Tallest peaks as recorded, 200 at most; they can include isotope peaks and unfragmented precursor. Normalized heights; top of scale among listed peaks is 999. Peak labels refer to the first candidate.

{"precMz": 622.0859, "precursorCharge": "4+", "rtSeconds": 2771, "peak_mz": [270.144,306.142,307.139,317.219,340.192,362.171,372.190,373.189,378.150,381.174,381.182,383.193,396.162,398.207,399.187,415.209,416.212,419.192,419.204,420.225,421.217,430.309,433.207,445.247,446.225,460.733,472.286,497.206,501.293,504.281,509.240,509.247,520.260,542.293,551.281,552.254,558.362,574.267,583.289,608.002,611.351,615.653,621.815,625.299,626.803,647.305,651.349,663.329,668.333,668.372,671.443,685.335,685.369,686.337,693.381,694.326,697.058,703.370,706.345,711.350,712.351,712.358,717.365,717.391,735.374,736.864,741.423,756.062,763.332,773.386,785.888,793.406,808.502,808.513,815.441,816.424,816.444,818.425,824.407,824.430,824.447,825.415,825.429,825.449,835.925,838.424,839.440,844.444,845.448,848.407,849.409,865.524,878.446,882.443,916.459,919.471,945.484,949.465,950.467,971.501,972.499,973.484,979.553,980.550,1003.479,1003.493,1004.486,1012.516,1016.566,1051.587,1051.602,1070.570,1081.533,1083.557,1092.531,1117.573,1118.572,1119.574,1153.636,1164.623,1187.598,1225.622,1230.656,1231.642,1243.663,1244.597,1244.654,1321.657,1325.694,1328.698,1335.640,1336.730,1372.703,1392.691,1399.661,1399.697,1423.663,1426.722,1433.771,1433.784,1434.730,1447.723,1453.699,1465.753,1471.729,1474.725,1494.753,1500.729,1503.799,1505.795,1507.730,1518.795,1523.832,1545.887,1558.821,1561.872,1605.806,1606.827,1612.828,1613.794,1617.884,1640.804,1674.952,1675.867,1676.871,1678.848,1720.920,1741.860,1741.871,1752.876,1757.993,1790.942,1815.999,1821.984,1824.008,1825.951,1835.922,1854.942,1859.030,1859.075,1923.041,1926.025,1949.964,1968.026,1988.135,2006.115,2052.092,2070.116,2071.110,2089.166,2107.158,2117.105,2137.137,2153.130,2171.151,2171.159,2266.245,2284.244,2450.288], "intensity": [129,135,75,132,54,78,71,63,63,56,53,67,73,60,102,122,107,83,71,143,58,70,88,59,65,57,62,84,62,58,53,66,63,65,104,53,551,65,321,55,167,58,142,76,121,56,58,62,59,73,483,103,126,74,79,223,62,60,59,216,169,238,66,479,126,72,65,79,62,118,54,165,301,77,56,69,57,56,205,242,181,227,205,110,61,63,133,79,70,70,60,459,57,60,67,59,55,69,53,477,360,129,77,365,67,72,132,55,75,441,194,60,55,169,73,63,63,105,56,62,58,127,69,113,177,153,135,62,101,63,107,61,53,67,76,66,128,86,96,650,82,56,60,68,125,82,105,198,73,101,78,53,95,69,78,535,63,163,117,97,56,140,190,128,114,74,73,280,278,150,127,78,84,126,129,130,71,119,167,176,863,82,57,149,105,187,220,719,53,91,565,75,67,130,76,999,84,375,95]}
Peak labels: 317.219 -> y3 +LGK | 558.362 -> y6 +GAI | 671.443 -> y7 +I | 808.502 -> y8 +H | 865.524 -> y9 +G | 980.550 -> y10 +D | 1051.587 -> y11 +A | 611.351 -> y13++ +AV | 1336.730 -> y14 +D | 1433.771 -> y15 +P | 717.391 -> y15++ | 1561.872 -> y16 +K | 1674.952 -> y17 +I | 1821.984 -> y18 +M(+15.99) | 608.002 -> y18+++ | 1923.041 -> y19 +T | 2070.116 -> y20 +F | 2171.151 -> y21 +T | 2284.244 -> y22 +I | 668.333 -> b12++ | 1434.730 -> b13 +V | 1757.993 -> y18-CH4SO | 1859.030 -> y19-CH4SO | 2006.115 -> y20-CH4SO | 2052.092 -> y20-H2O | 2107.158 -> y21-CH4SO | 2153.130 -> y21-H2O | 2266.245 -> y22-H2O | 398.207 -> b4-H2O | 399.187 -> b4-NH3 | 647.305 -> b6-NH3 | 383.193 -> PDAV internal | 497.206 -> TFTM(+15.99) internal | 509.240 -> FTM(+15.99)I internal | 2071.110 -> y20 13C
Top candidate: SNITFTM(+15.99)IKPDAVADGHIGAILGK
Reliability: almost certain, 99%
Chemical formula: C110H181N29O34S | Calculated mass: 2484.3046 Da | Error: +4.0 ppm | Explained intensity: 32% | Cleavages seen: 18 of 23 | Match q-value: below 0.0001 | Protein's organism: Chryseobacterium nematophagum | Observed mass: 2484.314 Da | Stretches of unproven order: S1-N2, G19-I21, L22-K24

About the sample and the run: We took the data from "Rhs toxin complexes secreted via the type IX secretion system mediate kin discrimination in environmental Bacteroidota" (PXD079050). The sample was taken from Chryseobacterium nematophagum. The sample: material: culture supernatant (secreted proteins); time: overnight culture; extract: TCA precipitation. Cleavage enzyme: trypsin. Which instrument? timsTOF HT.